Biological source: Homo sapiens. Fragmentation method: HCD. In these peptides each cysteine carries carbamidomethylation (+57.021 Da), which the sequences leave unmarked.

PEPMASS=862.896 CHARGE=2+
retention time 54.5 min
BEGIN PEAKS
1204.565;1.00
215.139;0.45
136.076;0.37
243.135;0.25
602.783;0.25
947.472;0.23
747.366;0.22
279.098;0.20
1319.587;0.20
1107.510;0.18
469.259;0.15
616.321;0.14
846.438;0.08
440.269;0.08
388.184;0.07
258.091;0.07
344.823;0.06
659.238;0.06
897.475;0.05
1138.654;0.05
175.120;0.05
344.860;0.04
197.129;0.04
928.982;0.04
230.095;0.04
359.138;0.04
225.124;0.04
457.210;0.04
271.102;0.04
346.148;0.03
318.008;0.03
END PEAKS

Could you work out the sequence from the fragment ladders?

Precursor m/z 862.896 at 2+ works out to 1723.777 Da neutral mass.

y series, reading in from the C-terminus, initial value water plus a proton (19.018):
y1 175.120: +156.102 = R
y3 469.259: +294.139 = maybe F + F
y4 616.321: +147.062 = F
y5 747.366: +131.045 = M
y6 846.438: +99.072 = V
y7 947.472: +101.034 = T
y8 1107.510: +160.038 = C(+57.02)
y9 1204.565: +97.055 = P
y10 1319.587: +115.022 = D
From the last y ion to the whole peptide (MH+): 405.20 = unidentified residues

Reading, N- to C-terminus: [gap 405.20]DPCTVMF[gap 294.139]R (unresolved stretches are given as masses).

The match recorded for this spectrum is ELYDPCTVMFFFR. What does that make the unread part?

405.20 = ELY (calculated 405.190)
294.139 = FF (calculated 294.137)
Peptide mass: 1723.774 Da (calculated).

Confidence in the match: firm, 99%
Fragment matches:
175.120: y1
469.259: y3
616.321: y4
747.366: y5
846.438: y6
947.472: y7
1107.510: y8
1204.565: y9
602.783: y9++
1319.587: y10
243.135: b2
225.124: b2-H2O
388.184: b3-H2O
215.139: a2
230.095: int. PC-CO
258.091: int. PC
279.098: int. YD
359.138: int. PCT
136.076: imm. Y